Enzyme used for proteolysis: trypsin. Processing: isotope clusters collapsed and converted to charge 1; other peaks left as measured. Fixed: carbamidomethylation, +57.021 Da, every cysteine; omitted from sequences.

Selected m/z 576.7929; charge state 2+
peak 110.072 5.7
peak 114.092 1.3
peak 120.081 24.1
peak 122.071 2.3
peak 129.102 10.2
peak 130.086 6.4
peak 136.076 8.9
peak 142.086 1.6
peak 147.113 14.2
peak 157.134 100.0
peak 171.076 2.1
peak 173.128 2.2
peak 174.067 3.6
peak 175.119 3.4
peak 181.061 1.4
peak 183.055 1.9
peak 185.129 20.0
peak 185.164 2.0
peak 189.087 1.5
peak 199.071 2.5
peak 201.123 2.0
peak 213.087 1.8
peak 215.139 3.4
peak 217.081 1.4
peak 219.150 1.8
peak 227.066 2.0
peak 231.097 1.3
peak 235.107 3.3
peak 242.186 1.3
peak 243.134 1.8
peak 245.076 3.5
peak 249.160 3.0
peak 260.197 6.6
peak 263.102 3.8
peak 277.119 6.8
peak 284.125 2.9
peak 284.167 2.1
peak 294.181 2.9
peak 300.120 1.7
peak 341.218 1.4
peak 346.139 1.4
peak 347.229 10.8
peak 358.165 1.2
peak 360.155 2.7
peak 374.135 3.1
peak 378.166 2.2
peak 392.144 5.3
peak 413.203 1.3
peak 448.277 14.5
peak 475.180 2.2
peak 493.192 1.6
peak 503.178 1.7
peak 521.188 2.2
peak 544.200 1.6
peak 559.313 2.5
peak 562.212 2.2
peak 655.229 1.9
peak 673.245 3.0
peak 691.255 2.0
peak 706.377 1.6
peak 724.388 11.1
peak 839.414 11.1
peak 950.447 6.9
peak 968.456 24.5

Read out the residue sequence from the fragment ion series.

Neutral precursor mass: 1151.571 Da, from m/z 576.7929 at charge 2+.

y-ion ladder, read starting at the C-terminus, from H2O plus a proton (19.018):
y1 147.113: +128.095 = K
y2 260.197: +113.084 = L/I
y3 347.229: +87.032 = S
y4 448.277: +101.048 = T
y6 724.388: +276.111 = perhaps E + F (order unknown)
y7 839.414: +115.026 = D
y8 968.456: +129.042 = E
What remains between the final y ion and the whole peptide (MH+)? 184.12 = perhaps A + L/I (order unknown)

Partial sequence: (184.12 Da)ED(276.111 Da)TSLK. Mass does not tell L from I, so L stands for either.

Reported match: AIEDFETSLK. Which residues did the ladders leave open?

AI accounts for the 184.12 gap (calc. 184.121).
FE accounts for the 276.111 gap (calc. 276.111).
Its calculated mass is 1151.571 Da, and the precursor gives 1151.571.

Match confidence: confident, 99%
Fragment assignments:
a2	157.134
y8	968.456
imm(F)	120.081
b2	185.129
y4	448.277
y1	147.113
y7	839.414
y6	724.388
y3	347.229
y1-H2O	129.102
y8-H2O	950.447
int(FE)	277.119
y2	260.197
y1-NH3	130.086
int(EDF)	392.144
int(DF)	263.102
int(ED)	245.076
int(IE-CO)	215.139
int(DF-CO)	235.107
int(EDF-H2O)	374.135
int(FET-H2O)	360.155
y5-H2O	559.313
int(SL-CO)	173.128
int(EDFE)	521.188
int(FET)	378.166
int(TS-H2O)	171.076
int(SL)	201.123
int(ED-H2O)	227.066
int(IE)	243.134
int(ET-H2O)	213.087
int(DFET)	493.192
y6-H2O	706.377
int(TS)	189.087
int(ED-CO)	217.081
y2-H2O	242.186
int(ET)	231.097